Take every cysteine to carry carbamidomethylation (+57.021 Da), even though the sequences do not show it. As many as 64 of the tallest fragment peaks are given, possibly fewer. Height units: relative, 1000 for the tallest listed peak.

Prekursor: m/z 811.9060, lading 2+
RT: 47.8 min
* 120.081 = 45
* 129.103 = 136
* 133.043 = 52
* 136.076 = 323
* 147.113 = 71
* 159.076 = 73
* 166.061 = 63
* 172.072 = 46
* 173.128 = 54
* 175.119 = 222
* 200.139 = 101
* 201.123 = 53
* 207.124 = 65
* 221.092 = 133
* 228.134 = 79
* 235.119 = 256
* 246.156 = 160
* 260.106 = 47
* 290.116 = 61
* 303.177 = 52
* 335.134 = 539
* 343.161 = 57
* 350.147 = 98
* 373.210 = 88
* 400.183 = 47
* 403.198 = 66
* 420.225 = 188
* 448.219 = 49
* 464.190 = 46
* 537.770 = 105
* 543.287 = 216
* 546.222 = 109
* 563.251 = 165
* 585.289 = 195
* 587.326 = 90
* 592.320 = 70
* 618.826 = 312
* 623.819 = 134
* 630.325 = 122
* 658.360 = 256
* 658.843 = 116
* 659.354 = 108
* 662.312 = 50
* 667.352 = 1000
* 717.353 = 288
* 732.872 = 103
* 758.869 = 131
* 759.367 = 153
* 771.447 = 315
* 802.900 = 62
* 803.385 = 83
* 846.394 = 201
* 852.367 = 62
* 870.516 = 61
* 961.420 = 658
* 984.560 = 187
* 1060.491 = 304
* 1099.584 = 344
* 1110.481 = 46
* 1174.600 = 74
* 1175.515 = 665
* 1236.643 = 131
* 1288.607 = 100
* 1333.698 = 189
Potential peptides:
#1 SAMPHDNVLANAVQR (prob. 0.99)
Modified residues: none; Precursor mass error: -1.2 ppm; Bonds covered: 11 of 14; Protein: Coiled-coil protein (GL50803_00113677, A0A644F1V6); Position in protein: 2885-2899; Observed mass: 1621.797 Da
Fragment matches:
* 120.081 = 45 = ?
* 129.103 = 136 = ?
* 133.043 = 52 = ?
* 136.076 = 323 = ?
* 147.113 = 71 = ?
* 159.076 = 73 = b2
* 166.061 = 63 = ?
* 172.072 = 46 = ?
* 173.128 = 54 = ?
* 175.119 = 222 = y1
* 200.139 = 101 = ?
* 201.123 = 53 = ?
* 207.124 = 65 = ?
* 221.092 = 133 = ?
* 228.134 = 79 = ?
* 235.119 = 256 = ?
* 246.156 = 160 = ?
* 260.106 = 47 = ?
* 290.116 = 61 = b3
* 303.177 = 52 = y2
* 335.134 = 539 = ?
* 343.161 = 57 = ?
* 350.147 = 98 = internal-PHD
* 373.210 = 88 = ?
* 400.183 = 47 = ?
* 403.198 = 66 = ?
* 420.225 = 188 = ?
* 448.219 = 49 = ?
* 464.190 = 46 = internal-PHDN
* 537.770 = 105 = ?
* 543.287 = 216 = ?
* 546.222 = 109 = ?
* 563.251 = 165 = ?
* 585.289 = 195 = ?
* 587.326 = 90 = y5
* 592.320 = 70 = ?
* 618.826 = 312 = y11²⁺
* 623.819 = 134 = ?
* 630.325 = 122 = ?
* 658.360 = 256 = y6
* 658.843 = 116 = y12-NH3²⁺
* 659.354 = 108 = ?
* 662.312 = 50 = ?
* 667.352 = 1000 = y12²⁺
* 717.353 = 288 = ?
* 732.872 = 103 = y13²⁺
* 758.869 = 131 = ?
* 759.367 = 153 = ?
* 771.447 = 315 = y7
* 802.900 = 62 = prec-H2O²⁺
* 803.385 = 83 = ?
* 846.394 = 201 = ?
* 852.367 = 62 = b8
* 870.516 = 61 = y8
* 961.420 = 658 = ?
* 984.560 = 187 = y9
* 1060.491 = 304 = ?
* 1099.584 = 344 = y10
* 1110.481 = 46 = ?
* 1174.600 = 74 = ?
* 1175.515 = 665 = ?
* 1236.643 = 131 = y11
* 1288.607 = 100 = ?
* 1333.698 = 189 = y12

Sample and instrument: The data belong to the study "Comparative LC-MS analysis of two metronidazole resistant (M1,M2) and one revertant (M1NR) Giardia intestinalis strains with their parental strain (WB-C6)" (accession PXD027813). This one is from Giardia lamblia ATCC 50803. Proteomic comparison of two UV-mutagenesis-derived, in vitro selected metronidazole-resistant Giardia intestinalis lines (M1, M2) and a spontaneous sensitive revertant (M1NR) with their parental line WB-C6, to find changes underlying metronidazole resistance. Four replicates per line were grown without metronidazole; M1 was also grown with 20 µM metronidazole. Experimental condition: material: trophozoite cells; medium: TYI-S-33; strain: WB-C6; genotype: parental, metronidazole sensitive. The digesting enzyme was trypsin. MS2 spectra: HCD, acquired on Q Exactive Plus.